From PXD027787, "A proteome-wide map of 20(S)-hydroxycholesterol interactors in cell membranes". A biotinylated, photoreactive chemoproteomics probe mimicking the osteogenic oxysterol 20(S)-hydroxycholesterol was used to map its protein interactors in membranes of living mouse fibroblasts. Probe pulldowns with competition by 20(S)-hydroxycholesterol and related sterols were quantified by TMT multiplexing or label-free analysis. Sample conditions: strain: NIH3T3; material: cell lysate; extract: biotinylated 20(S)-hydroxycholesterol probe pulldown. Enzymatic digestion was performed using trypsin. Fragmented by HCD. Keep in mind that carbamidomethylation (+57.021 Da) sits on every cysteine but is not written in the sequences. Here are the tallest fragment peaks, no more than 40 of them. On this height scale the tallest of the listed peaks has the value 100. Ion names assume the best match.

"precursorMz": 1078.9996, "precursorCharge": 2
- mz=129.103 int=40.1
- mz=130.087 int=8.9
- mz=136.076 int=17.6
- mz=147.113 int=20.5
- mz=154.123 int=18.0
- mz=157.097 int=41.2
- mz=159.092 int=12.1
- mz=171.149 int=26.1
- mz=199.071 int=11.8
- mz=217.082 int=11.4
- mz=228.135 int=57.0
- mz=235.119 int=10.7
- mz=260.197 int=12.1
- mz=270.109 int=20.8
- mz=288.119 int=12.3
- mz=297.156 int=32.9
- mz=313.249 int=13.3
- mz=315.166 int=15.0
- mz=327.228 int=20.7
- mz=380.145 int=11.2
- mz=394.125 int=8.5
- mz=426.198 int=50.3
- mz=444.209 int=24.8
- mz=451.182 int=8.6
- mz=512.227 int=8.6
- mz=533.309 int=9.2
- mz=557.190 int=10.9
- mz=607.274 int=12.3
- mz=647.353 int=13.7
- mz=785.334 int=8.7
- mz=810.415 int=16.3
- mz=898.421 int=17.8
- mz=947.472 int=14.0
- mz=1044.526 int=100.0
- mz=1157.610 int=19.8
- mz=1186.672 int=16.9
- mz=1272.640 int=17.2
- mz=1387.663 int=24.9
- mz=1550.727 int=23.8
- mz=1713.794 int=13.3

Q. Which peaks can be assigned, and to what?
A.
mz,ion
147.113,y1
260.197,y2
533.309,y4
647.353,y5
810.415,y6
947.472,y7
1044.526,y8
1157.610,y9
1272.640,y10
1387.663,y11
1550.727,y12
1713.794,y13
157.097,b1
228.135,b2
315.166,b3
444.209,b4
607.274,b5
130.087,y1-NH3
297.156,b3-H2O
426.198,b4-H2O
129.103,a1
199.071,int SE-H2O
217.082,int SE
235.119,int PH
270.109,int ASE-H2O
288.119,int ASE
380.145,int SEY
394.125,int YDD
451.182,int ASEY
512.227,int PHYN
557.190,int YYDD
785.334,int PHYNSW
136.076,Y immonium
159.092,W immonium

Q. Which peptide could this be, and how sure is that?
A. {"[Carbamyl]-IASEYYDDLPHYNSWIK": "probable, 90%"}

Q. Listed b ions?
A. b1, b2, b3, b4 and b5.

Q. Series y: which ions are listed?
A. y1, y2, y4, y5, y6, y7, y8, y9, y10, y11, y12 and y13.